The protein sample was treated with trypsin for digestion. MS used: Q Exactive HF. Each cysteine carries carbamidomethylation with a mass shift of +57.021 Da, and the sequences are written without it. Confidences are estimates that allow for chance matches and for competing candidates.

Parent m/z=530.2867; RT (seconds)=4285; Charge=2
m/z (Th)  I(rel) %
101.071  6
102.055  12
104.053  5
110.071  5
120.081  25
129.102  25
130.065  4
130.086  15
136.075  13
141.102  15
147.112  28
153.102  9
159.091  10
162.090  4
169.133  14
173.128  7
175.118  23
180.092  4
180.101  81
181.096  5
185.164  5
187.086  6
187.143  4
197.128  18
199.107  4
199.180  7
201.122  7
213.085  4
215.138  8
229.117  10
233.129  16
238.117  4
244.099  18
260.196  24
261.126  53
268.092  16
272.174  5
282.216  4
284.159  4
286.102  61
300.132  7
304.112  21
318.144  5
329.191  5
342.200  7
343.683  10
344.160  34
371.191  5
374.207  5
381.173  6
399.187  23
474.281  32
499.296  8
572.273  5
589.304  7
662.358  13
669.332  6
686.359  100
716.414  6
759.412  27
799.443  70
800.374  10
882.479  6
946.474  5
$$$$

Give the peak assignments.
{"y1": 175.118, "y3": 474.281, "y4": 589.304, "y5": 686.359, "y5²⁺": 343.683, "y6": 799.443, "y7": 946.474, "b2": 261.126, "b3": 374.207, "y5-NH3": 669.332, "y7-CH4SO": 882.479, "b2-CH4SO": 197.128, "a2": 233.129, "imm M": 104.053, "imm W": 159.091}

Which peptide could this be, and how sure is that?
LM(+15.99)LPDWLR
Estimated probability: 0.99

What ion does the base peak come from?
The signal at m/z 686.359 corresponds to y5, namely the last 5 residues (PDWLR), charge 1+.

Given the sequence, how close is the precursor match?
Calculation gives m/z 530.2864, hence an error of +0.5 ppm.

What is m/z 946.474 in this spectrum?
For m/z 946.474, the assignment is y7: the last 7 residues (MLPDWLR), charge 1+.

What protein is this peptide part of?
Uncharacterized protein LOC116292101 (LOC116292101, A0A6P8HFM3, Actinia tenebrosa), residues 16 to 23.